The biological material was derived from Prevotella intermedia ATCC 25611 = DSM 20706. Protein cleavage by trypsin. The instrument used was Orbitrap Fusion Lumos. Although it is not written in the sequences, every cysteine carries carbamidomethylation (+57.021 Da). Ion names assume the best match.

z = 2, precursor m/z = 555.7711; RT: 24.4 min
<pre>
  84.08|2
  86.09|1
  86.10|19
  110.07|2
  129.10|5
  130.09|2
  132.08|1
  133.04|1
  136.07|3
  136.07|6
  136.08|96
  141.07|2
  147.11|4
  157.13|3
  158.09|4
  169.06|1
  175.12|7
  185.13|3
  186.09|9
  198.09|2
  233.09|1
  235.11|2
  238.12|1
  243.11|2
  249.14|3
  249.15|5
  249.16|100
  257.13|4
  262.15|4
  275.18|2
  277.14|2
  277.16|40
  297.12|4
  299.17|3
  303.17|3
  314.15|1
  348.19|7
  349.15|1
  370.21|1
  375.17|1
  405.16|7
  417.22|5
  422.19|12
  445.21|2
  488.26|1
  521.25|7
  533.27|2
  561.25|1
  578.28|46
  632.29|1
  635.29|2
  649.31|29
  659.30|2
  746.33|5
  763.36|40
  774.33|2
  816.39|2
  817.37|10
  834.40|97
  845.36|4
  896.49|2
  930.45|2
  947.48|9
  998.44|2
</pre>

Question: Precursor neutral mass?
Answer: M = (m/z − 1.00728) × 2 = 1109.528 Da.

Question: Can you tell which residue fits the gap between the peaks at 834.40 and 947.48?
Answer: The spacing of 113.08 matches leucine or isoleucine (L/I), whose residue mass is 113.08.

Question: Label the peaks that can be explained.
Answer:
y1+ +R	175.12
y2+ +S	262.15
y3+ +C	422.19
y4+ +V	521.25
y5+ +G	578.28
y6+ +A	649.31
y7+ +N	763.36
y8+ +A	834.40
y9+ +L	947.48
b2+ +YL	277.16
b3+ +A	348.19
b5+ +NA	533.27
y1-NH3+	158.09
y3-NH3+	405.16
y5-NH3+	561.25
y6-NH3+	632.29
y7-NH3+	746.33
y8-H2O+	816.39
y8-NH3+	817.37
y9-NH3+	930.45
b4-NH3+	445.21
a2+	249.16
int. LA-CO	157.13
int. LA	185.13
int. AN	186.09
int. NAG	243.11
int. ANA	257.13
int. LAN	299.17
int. ANAG	314.15
int. LANA	370.21
imm(L/I)	86.10
imm(C(cam))	133.04
imm(Y)	136.08

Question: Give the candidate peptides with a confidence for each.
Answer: YLANAGVCSR
Estimated confidence: very high

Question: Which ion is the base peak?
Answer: The peak at m/z 249.16 is the ion a2+, which here means the first 2 residues (YL), charge 1+, minus CO.

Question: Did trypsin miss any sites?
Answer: None were missed.

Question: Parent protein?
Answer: Pseudouridine synthase (CTM62_03555, A0A2D3L5P7), residues 272 to 281 (shared; other genes: 9).

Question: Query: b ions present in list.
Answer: b2, b3 and b5.